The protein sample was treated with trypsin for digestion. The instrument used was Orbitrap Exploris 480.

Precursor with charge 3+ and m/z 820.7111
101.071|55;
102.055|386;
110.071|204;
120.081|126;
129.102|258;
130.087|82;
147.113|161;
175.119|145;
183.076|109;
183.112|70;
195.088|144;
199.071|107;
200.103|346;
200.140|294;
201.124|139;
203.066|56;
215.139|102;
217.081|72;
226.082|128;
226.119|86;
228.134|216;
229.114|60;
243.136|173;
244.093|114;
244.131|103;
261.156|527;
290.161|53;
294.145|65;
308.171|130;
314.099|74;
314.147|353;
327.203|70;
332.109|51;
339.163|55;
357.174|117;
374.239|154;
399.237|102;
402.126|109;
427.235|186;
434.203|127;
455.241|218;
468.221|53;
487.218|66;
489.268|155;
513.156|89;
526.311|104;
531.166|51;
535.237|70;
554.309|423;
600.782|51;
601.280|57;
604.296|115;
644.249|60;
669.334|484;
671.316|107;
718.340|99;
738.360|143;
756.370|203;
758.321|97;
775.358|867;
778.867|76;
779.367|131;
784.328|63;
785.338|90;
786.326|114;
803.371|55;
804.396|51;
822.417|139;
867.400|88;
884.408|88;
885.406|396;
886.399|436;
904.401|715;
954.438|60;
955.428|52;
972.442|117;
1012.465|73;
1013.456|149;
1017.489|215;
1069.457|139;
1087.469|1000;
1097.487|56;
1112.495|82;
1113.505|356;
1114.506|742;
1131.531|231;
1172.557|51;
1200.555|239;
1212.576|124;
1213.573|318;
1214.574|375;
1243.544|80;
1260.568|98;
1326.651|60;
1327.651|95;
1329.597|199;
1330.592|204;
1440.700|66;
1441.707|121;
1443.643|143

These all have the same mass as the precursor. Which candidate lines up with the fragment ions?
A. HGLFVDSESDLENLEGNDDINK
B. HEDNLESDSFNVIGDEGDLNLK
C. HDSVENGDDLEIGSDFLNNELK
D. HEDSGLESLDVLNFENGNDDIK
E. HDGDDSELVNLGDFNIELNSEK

Answer: A
Matching the b and y ions to the spectrum gives 25 for A, 2 for B, 1 for C, 5 for D and 2 for E.

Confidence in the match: 0.99
Interpreted peaks: imm. E 102.055; imm. H 110.071; imm. F 120.081; y1-H2O 129.102; y1-NH3 130.087; y1 147.113; b2 195.088; internal-SE-H2O 199.071; internal-NL-CO 200.140; internal-DS 203.066; internal-LE-CO 215.139; internal-SE 217.081; internal-EN-H2O 226.082; internal-NL 228.134; internal-LE 243.136; internal-EN 244.093; y2-NH3 244.131; y2 261.156; b3-H2O 290.161; b3 308.171; internal-DSE-H2O 314.099; internal-DSE 332.109; y3 374.239; internal-GNDD 402.126; b8-H2O²⁺ 434.203; b4 455.241; y4 489.268; a5 526.311; b10-H2O²⁺ 535.237; b5 554.309; b11²⁺ 600.782; b11²⁺ 13C 601.280; y5 604.296; b6 669.334; y6 718.340; b7-H2O 738.360; b7 756.370; y7 775.358; b14²⁺ 778.867; b14²⁺ 13C 779.367; b8-H2O 867.400; b8 885.406; y8-H2O 886.399; y8 904.401; b9-H2O 954.438; b9 972.442; y9 1017.489; b10-H2O 1069.457; b10 1087.469; y10-NH3 1114.506; y10 1131.531; a11 1172.557; b11 1200.555; y11-NH3 1243.544; y11 1260.568; b12 1329.597; b12 13C 1330.592; b13 1443.643